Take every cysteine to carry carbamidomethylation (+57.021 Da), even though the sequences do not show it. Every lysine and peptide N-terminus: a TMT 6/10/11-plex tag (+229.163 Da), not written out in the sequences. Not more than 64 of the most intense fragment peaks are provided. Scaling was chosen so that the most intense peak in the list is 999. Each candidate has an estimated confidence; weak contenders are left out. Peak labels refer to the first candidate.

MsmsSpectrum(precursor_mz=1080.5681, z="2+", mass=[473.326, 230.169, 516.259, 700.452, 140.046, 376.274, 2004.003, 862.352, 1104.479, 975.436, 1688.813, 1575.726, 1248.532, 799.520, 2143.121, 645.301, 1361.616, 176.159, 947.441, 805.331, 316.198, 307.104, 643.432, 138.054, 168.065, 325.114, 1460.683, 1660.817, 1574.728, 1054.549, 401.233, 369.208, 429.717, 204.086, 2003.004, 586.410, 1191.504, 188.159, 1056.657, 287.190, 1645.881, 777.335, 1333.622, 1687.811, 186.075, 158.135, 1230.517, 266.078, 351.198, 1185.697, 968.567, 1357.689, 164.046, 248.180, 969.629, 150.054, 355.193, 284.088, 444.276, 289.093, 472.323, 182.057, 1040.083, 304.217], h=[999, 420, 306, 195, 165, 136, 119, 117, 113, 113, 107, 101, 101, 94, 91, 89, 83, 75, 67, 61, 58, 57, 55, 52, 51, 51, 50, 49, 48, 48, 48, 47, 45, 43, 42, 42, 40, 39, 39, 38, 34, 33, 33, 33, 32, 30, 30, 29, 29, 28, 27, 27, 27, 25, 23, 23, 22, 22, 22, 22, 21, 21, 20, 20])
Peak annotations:
* 473.326 = y2
* 230.169 = cleaved tag
* 516.259 = b3
* 700.452 = y5
* 376.274 = y1
* 862.352 = b6
* 1104.479 = b8
* 975.436 = b7
* 1248.532 = b10
* 799.520 = y6
* 645.301 = b4
* 1361.616 = b11
* 947.441 = a7
* 805.331 = b5
* 643.432 = y4
* 1460.683 = b12
* 1574.728 = b14
* 401.233 = b2
* 586.410 = y3
* 1191.504 = b9
* 1056.657 = y9
* 287.190 = b1
* 777.335 = a5
* 1333.622 = a11
* 1687.811 = b15
* 1230.517 = b10-H2O
* 1185.697 = y10
* 969.629 = y8
Suggested sequence: GNDECGIESGIVGGLPK, firm
Modified residues: only the fixed ones; Matched intensity: 67%; Backbone bonds with an ion: 16 of 16; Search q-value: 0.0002; Precursor neutral mass: 2159.122 Da; Stretches of unproven order: none

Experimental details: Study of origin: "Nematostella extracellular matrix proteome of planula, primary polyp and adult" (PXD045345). The sample material stems from Nematostella vectensis. The protease used was trypsin. For these measurements the instrument was Q Exactive.